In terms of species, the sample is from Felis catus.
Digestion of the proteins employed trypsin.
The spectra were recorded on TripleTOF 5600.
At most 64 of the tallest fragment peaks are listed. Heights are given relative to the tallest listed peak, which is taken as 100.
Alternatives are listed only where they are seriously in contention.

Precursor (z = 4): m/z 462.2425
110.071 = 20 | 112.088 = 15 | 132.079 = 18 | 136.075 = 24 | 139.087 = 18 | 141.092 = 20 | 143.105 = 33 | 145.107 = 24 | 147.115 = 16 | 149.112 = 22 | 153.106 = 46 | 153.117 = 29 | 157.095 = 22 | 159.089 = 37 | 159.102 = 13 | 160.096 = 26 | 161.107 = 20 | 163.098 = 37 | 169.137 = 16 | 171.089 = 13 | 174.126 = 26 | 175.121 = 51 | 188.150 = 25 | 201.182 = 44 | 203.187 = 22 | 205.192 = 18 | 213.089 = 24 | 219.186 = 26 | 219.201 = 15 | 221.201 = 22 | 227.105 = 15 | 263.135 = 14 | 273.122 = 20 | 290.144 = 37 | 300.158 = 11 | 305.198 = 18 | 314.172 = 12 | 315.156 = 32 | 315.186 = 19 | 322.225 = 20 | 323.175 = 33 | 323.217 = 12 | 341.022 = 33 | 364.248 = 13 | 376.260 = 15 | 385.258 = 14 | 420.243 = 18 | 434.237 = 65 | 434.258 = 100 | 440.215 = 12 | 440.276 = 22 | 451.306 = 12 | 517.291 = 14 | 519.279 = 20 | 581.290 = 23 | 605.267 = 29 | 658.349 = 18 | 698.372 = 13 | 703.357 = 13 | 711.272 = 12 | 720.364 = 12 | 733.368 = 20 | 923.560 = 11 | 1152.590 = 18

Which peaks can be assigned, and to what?
175.121: y1, 290.144: y2, 605.267: y4, 519.279: y5^2, 1152.590: y6, 434.258: b1, 581.290: b2, 273.122: y2-NH3, 517.291: b2-CH4SO, 112.088: immonium R-NH3, 159.089: immonium W

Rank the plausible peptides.
[iTRAQ8plex]-EM[Oxidation]IDK[iTRAQ8plex]WEDR, probability 99%

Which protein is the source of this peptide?
Spectrin beta chain (SPTBN1, A0ABI7VQT8), residues 2003 to 2011.

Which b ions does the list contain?
b1 and b2.